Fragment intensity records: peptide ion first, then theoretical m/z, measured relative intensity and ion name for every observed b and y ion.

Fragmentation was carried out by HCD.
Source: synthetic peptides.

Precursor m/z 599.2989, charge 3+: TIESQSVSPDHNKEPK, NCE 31
147.113 <6> y1
215.139 <31> b2
244.166 <32> y2
344.182 <5> b3
373.208 <3> y3
482.746 <6> y8²⁺
526.262 <10> y9²⁺
575.796 <3> y10²⁺
615.346 <4> y5
619.312 <16> y11²⁺
648.297 <3> b12²⁺
683.341 <5> y12²⁺
712.344 <5> b13²⁺
726.857 <31> y13²⁺
752.405 <4> y6
776.866 <3> b14²⁺
791.379 <100> y14²⁺
847.921 <4> y15²⁺
964.485 <10> y8
1051.517 <13> y9
1150.585 <3> y10
1237.617 <4> y11

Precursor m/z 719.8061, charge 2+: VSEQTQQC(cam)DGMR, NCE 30
175.119 <16> y1
187.108 <6> b2
363.181 <36> y3
444.209 <5> b4
478.208 <19> y4
562.235 <6> y9²⁺
638.238 <52> y5
766.297 <69> y6
894.356 <55> y7
995.403 <100> y8
1123.462 <31> y9
1252.505 <22> y10
1339.536 <7> y11

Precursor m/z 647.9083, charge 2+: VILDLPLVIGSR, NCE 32
175.119 <2> y1
213.160 <48> b2
262.151 <1> y2
319.172 <6> y3
326.244 <4> b3
371.235 <8> y7²⁺
427.777 <2> y8²⁺
432.257 <7> y4
441.271 <24> b4
531.325 <6> y5
554.355 <2> b5
644.409 <5> y6
651.408 <1> b6
741.462 <100> y7
764.492 <1> b7
854.546 <24> y8
863.560 <1> b8
969.573 <32> y9
1082.657 <53> y10
1195.741 <1> y11

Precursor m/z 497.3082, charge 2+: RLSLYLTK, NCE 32
147.113 <66> y1
235.658 <1> b4²⁺
248.160 <85> y2
270.192 <1> b2
317.190 <4> b5²⁺
357.224 <3> b3
361.245 <13> y3
373.732 <2> b6²⁺
424.255 <10> b7²⁺
470.309 <38> b4
524.308 <4> y4
633.372 <100> b5
637.392 <1> y5
724.424 <2> y6
746.456 <83> b6
837.508 <2> y7
847.504 <29> b7

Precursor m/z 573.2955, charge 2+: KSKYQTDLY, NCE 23
182.081 <32> y1
216.134 <5> b2
295.165 <43> y2
344.229 <7> b3
410.192 <5> y3
426.217 <30> b7²⁺
465.732 <3> y7²⁺
482.759 <100> b8²⁺
507.293 <7> b4
511.240 <6> y4
635.351 <14> b5
639.298 <4> y5
736.399 <10> b6
802.362 <5> y6
851.426 <56> b7
930.457 <6> y7
964.510 <36> b8
1017.489 <37> y8

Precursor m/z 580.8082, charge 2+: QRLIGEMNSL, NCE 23
132.102 <40> y1
219.134 <69> y2
333.177 <19> y3
464.217 <20> y4
471.745 <39> b8²⁺
511.335 <80> b4
515.261 <100> b9²⁺
650.281 <22> y6
697.399 <86> b6
828.440 <69> b7
942.483 <74> b8

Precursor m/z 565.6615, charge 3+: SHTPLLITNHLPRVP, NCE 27
116.071 <6> y1
225.098 <85> b2
326.146 <48> b3
359.722 <10> y6²⁺
371.240 <1> y3
381.729 <1> b7²⁺
416.743 <4> y7²⁺
432.253 <1> b8²⁺
467.267 <8> y8²⁺
468.293 <54> y4
523.809 <4> y9²⁺
536.283 <2> b5
557.804 <12> b10²⁺
580.351 <6> y10²⁺
581.377 <18> y5
614.346 <6> b11²⁺
636.893 <4> y11²⁺
649.367 <5> b6
685.419 <100> y12²⁺
718.436 <12> y6
735.943 <77> y13²⁺
762.451 <4> b7
832.479 <7> y7
863.499 <2> b8
933.526 <11> y8
977.541 <3> b9
1046.611 <4> y9
1159.695 <2> y10

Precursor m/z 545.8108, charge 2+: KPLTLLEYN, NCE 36
133.061 <100> y1
226.155 <7> b2
296.124 <29> y2
339.239 <17> b3
440.287 <10> b4
553.371 <31> b5
666.455 <27> b6
795.497 <49> b7
958.561 <7> b8

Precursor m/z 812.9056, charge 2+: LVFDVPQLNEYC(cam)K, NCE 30
147.113 <2> y1
213.160 <33> b2
307.143 <5> y2
360.228 <3> b3
470.207 <5> y3
475.255 <26> b4
526.247 <17> y8²⁺
574.324 <4> b5
575.782 <2> y9²⁺
599.249 <4> y4
713.292 <10> y5
826.376 <11> y6
954.435 <4> y7
1051.488 <100> y8
1150.556 <7> y9
1265.583 <7> y10
1412.651 <10> y11